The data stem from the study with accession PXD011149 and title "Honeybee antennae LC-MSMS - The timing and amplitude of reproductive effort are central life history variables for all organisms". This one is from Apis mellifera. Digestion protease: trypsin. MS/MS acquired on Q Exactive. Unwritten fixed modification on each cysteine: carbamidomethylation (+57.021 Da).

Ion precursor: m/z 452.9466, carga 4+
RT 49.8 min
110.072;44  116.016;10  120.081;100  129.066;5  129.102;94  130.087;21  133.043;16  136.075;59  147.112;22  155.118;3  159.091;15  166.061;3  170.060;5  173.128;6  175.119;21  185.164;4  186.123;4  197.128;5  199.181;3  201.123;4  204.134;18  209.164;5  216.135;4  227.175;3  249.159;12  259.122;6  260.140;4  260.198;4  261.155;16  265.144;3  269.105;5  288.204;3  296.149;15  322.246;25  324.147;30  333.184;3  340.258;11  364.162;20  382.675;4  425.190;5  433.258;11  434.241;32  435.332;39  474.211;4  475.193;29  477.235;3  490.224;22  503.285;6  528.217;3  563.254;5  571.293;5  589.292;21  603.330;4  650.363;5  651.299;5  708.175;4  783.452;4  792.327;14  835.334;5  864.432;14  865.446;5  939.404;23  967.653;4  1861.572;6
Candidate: TWHTEHFFCAQCGK, very high, 99%
Calculated mass: 1807.7559 Da; Intensity explained: 48%; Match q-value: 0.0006; From protein: Leupaxin isoform X8 (LOC551919, A0A7M7IHG3); Residues the ladder does not order: T1-H3, T4-H6, F8-C9, A10-Q11
Peak annotations:
mz,ion
120.08,immonium F
129.10,y1-18
110.07,immonium H
475.19,y4-17
939.40,b7
147.11,y1
130.09,y1-17
364.16,y3
204.13,y2
133.04,immonium C(cam)
159.09,immonium W
792.33,b6
425.19,b3
563.25,y5
186.12,y2-18
474.21,y4-18
260.14,a2